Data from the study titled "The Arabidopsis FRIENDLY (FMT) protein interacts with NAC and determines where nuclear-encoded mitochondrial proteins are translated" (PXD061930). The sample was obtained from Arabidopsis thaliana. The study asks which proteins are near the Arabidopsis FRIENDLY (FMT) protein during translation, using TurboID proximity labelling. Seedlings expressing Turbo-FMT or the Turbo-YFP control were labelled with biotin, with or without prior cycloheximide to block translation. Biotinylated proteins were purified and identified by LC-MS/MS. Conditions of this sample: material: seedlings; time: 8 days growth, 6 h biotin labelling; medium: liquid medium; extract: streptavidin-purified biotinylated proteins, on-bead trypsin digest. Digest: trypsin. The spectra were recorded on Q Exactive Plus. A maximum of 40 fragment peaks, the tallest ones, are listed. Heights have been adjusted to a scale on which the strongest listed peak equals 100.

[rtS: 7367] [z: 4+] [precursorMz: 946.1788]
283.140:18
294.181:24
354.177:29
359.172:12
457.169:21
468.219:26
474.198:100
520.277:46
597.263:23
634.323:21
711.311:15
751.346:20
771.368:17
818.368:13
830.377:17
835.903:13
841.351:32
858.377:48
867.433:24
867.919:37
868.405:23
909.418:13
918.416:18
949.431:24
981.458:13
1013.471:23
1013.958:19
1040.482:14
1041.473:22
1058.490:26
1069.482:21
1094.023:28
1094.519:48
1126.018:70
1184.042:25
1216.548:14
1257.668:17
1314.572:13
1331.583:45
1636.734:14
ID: SIPNAGQEGGFPNFDPQQYVNTM[Oxidation]QQVM[Oxidation]HNPEFK 90%
Modified residues: oxidation on M23 and oxidation on M27
Chemical formula: C165H241N45O54S2
Calculated mass: 3780.6937 Da
Precursor error: -2.0 ppm
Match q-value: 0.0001
Stretches of unproven order: S1-F11, P12-D15, P16-Q17, Y19-V20, N21-V26, P30-E31, F32-K33
Identified fragments: 283.140: int PNA, 294.181: y2, 354.177: int PQQ, 359.172: int FPN, 468.219: int PNAGQ, 474.198: int PNFD, 520.277: y4, 597.263: int PNAGQE, 634.323: y5, 771.368: y6, 818.368: y13 2+, 918.416: y7, 949.431: y15 2+, 981.458: y16-CH4SO 2+, 1013.471: y16 2+, 1040.482: b11-H2O, 1041.473: b11-NH3, 1058.490: b11, 1094.023: y18-CH4SO 2+, 1094.519: y18-CH4SO 2+ M+1, 1126.018: y18 2+